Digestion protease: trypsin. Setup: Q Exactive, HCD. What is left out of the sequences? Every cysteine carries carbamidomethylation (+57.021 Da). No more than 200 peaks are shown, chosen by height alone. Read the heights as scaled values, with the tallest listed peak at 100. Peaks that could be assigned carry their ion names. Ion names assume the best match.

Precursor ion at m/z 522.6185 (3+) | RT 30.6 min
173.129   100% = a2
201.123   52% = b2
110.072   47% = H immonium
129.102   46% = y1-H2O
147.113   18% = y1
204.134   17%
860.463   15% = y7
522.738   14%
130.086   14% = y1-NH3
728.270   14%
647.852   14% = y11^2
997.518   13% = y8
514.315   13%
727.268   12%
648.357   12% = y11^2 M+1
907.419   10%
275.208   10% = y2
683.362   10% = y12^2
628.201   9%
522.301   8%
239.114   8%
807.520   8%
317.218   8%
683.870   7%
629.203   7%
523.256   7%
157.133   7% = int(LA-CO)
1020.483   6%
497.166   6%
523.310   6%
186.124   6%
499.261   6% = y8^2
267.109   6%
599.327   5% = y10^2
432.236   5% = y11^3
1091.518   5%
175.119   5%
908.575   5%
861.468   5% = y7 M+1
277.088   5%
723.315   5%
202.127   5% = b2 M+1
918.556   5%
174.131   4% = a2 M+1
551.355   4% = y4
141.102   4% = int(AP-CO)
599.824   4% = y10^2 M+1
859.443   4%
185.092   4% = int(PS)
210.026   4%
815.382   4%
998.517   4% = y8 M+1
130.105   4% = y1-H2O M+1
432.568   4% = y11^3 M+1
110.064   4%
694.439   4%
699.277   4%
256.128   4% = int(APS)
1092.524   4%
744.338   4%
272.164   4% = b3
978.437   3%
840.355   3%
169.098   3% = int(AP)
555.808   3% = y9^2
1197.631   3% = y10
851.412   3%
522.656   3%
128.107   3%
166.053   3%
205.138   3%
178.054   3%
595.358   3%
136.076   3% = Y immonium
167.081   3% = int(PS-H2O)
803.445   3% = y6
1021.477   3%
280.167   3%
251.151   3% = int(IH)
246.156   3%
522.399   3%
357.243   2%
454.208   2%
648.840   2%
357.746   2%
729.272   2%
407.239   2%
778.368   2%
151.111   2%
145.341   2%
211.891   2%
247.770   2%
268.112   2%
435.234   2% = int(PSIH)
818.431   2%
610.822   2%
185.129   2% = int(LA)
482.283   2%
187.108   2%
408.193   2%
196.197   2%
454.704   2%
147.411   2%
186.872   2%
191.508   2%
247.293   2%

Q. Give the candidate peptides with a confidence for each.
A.
* SLAPSIHGHDYIKK | 99%